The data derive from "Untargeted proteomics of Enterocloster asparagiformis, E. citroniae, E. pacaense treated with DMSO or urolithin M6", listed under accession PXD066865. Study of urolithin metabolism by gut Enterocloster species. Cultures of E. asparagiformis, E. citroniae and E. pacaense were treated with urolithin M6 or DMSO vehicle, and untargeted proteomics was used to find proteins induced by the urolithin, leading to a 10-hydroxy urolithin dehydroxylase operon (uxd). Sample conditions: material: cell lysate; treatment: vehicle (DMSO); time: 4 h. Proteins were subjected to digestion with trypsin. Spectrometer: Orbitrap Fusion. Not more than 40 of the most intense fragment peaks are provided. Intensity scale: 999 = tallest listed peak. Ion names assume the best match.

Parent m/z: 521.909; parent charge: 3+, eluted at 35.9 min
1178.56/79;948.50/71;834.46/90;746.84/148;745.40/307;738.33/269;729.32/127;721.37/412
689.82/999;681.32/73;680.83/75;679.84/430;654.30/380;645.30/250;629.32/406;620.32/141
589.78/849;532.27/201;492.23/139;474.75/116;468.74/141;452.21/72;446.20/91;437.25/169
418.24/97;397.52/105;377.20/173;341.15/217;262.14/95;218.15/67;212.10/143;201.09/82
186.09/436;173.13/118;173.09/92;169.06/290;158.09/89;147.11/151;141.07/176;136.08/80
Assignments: {"147.11": "y1 +K", "377.20": "y3 +TE", "492.23": "y4 +D", "620.32": "y5 +K", "721.37": "y6 +T", "834.46": "y7 +I", "948.50": "y8 +N", "474.75": "y8 2+", "532.27": "y9 2+ +D", "1178.56": "y10 +D", "589.78": "y10 2+", "654.30": "y11 2+ +E", "689.82": "y12 2+ +A", "746.84": "y13 2+ +N", "186.09": "b2 +AN", "645.30": "y11-H2O 2+", "738.33": "y13-NH3 2+", "169.06": "b2-NH3", "158.09": "a2", "173.09": "int(AE-CO)", "201.09": "int(AE)"}
Plausible peptides:
1. ANAEDDNITKDTEK	99%
Modified residues: none | Matched intensity: 65% | Bonds covered: 12 of 13 | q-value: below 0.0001